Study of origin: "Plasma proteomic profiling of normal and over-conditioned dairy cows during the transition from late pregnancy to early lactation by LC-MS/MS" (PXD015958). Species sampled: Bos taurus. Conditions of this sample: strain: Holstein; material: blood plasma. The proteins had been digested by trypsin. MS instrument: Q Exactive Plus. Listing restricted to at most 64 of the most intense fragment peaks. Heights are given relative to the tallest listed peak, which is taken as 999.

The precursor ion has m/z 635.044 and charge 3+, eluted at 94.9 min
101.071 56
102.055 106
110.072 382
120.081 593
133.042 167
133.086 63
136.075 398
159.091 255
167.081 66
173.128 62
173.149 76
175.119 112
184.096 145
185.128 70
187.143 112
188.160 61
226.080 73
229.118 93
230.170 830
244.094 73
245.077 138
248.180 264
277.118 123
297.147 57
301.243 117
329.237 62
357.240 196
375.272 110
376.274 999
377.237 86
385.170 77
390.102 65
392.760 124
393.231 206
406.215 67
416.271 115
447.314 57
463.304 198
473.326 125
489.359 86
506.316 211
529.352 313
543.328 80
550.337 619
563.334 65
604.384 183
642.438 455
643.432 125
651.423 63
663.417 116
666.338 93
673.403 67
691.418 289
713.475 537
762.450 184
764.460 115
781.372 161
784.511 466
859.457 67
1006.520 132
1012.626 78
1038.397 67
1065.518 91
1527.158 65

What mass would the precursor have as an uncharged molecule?
It is 1902.110 Da, since (m/z − 1.00728) × 3 gives that value.

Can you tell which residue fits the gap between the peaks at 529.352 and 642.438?
They sit 113.086 apart, and that matches leucine or isoleucine (L/I) (residue mass 113.084).

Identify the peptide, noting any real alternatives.
1. (+229.16)-VSILAAIDEASK(+100.02)K(+229.16)	90%

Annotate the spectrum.
102.055: immonium E, 230.170: whole tag, 301.243: a(1), 329.237: b(1), 376.274: y(1), 416.271: b(2), 529.352: b(3), 604.384: y(2), 642.438: b(4), 673.403: y(3)-H2O, 691.418: y(3), 713.475: b(5), 762.450: y(4), 784.511: b(6), 1006.520: y(6), 1012.626: b(8)

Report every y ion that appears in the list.
y1, y2, y3, y4 and y6.

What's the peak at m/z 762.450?
The peak at m/z 762.450 comes from y(4), that is, the last 4 residues (ASKK), charge 1+.

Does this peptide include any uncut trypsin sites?
No site was missed.